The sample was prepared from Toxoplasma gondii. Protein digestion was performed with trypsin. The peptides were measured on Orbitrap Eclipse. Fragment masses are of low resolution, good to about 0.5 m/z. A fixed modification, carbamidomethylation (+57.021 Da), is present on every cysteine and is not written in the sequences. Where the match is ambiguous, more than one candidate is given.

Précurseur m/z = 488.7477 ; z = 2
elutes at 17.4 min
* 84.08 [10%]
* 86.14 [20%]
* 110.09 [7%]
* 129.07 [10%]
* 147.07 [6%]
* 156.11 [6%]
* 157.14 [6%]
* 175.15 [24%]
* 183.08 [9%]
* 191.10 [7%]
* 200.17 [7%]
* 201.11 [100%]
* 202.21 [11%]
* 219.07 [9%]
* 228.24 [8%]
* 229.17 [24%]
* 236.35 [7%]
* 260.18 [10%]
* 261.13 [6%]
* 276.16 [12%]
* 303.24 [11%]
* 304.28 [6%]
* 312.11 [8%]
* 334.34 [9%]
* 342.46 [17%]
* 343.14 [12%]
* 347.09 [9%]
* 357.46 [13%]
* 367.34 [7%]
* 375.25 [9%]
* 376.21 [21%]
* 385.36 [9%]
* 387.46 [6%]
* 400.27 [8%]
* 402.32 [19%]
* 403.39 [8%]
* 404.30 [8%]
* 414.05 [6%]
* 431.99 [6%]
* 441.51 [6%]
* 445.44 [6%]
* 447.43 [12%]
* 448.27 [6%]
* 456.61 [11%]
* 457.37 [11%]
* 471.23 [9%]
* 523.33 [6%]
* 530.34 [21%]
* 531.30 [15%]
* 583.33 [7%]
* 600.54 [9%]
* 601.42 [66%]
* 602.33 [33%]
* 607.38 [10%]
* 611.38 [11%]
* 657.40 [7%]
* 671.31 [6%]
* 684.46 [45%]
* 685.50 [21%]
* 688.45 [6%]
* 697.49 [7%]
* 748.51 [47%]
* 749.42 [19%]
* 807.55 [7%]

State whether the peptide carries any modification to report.
Yes, report oxidation on M3.

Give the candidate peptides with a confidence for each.
DIM[Oxidation]AQVQR 99%

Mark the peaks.
y(1): 175.15
y(2): 303.24
y(3): 402.32
y(4): 530.34
y(5): 601.42
y(6): 748.51
b(2): 229.17
b(3): 376.21
b(6)-NH3: 657.40
a(2): 201.11
L/I immonium: 86.14
y(5) isotope: 602.33
y(6) isotope: 749.42